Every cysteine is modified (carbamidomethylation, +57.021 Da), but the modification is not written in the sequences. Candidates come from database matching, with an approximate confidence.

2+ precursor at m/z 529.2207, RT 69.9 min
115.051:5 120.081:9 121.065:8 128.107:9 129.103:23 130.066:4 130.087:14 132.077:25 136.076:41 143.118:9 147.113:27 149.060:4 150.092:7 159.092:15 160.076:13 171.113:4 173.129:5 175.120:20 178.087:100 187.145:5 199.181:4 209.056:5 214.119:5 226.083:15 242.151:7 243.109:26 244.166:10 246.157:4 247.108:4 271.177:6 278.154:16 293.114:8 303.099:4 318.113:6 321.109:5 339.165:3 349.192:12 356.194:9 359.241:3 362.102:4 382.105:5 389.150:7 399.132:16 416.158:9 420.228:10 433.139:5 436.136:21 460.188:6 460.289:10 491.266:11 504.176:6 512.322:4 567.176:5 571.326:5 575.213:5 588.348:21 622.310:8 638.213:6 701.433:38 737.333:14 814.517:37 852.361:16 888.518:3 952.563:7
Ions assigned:
147.113 y1
278.154 y2
349.192 y3
420.228 y4
491.266 y5
622.310 y6
737.333 y7
852.361 y8
321.109 b2
436.136 b3
567.176 b4
638.213 b5
129.103 y1-H2O
130.087 y1-NH3
303.099 b2-H2O
178.087 a1
293.114 a2
214.119 int. AAA
318.113 int. DMA
362.102 int. DDM
389.150 int. DMAA
433.139 int. DDMA
136.076 Imm-Y
Likeliest peptide: [+42.0106]-YDDMAAAMK
Posterior probability: 0.90
Molecular formula: C44H68N10O16S2
Order taken from the database: none

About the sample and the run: Species: Bombyx mori. Conditions of this sample: material: whole animal; time: pupa, day 3 post-pupation; stage: pupa. Protease for the digest: trypsin. Instrument = Orbitrap Exploris 480; fragmentation = HCD.